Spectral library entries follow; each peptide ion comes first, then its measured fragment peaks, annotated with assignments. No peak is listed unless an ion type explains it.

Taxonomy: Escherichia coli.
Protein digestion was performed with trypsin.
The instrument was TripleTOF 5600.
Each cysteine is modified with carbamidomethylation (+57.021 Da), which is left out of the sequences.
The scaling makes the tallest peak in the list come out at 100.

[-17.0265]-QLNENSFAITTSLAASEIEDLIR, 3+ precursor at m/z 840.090
1045.547/100 = y9
197.127/89 = a2
758.441/87 = y6
86.096/75 = imm. L/I
244.091/75 = int. NE
974.502/72 = y8
468.208/69 = b4
175.115/68 = y1
669.290/63 = b6
516.312/62 = y4
401.288/58 = y3
225.122/43 = b2
887.495/41 = y7
339.163/39 = b3
120.078/36 = imm. F
330.166/36 = int. SEI
401.198/34 = int. ASEI
870.372/33 = b8-NH3
645.344/32 = y5
1116.568/32 = y10
306.145/29 = int. SFA
499.288/27 = y4-NH3
652.260/23 = b6-NH3
228.135/22 = int. LN
245.077/22 = int. ED
158.092/21 = y1-NH3
227.065/21 = int. ED-H2O
Confidence: 99%

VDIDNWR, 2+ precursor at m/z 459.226
818.388/100 = y6
703.358/94 = y5
175.122/74 = y1
86.099/65 = imm. L/I
229.122/55 = int. DI
187.111/55 = a2
201.125/55 = int. DI-CO
590.274/55 = y4
Confidence: 99%

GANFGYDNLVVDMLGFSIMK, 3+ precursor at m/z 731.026
682.355/100 = y6
1041.515/74 = y9
1140.573/48 = y10
795.436/41 = y7
86.095/29 = imm. L/I
1034.457/27 = b10-NH3
478.269/26 = y4
278.151/23 = y2
610.266/22 = b6
120.081/19 = imm. F
935.386/18 = b9-NH3
1051.502/18 = b10
243.104/18 = b3
1265.598/18 = b12
821.310/16 = b8-H2O
1239.647/16 = y11
926.488/15 = y8
839.325/15 = b8
934.395/15 = b9-H2O
707.291/12 = b7-H2O
1396.604/12 = b13
390.184/11 = b4
391.234/11 = y3
Confidence: 99%